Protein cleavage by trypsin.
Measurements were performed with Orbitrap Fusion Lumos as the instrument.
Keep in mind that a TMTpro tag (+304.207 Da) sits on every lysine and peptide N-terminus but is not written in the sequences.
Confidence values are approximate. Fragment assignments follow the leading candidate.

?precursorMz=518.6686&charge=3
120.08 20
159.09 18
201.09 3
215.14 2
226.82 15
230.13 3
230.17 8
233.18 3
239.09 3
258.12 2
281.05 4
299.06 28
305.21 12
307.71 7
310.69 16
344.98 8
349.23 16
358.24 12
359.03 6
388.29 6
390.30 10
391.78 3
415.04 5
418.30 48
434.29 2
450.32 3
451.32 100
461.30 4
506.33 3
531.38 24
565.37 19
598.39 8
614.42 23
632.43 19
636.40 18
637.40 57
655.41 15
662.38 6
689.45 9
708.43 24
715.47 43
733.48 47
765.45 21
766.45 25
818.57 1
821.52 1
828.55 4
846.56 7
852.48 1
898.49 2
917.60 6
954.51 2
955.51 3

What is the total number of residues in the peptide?
Residues: 8.

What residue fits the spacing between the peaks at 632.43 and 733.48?
Observed 101.05, residue mass 101.05, matched to threonine (T).

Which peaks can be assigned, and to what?
159.09 (imm(W)), 215.14 (internal LT), 230.13 (internal AW-CO), 258.12 (internal AW), 305.21 (tag ion), 310.69 (y2-NH3^2), 390.30 (a1), 418.30 (b1), 434.29 (y1-NH3), 451.32 (y1), 531.38 (b2), 614.42 (b3-H2O), 632.43 (b3), 637.40 (y2), 708.43 (y3), 715.47 (b4-H2O), 733.48 (b4), 818.57 (a5), 821.52 (y4), 828.55 (b5-H2O), 846.56 (b5), 917.60 (b6)

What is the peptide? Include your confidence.
LLTTIAWK
Estimated confidence: 0.99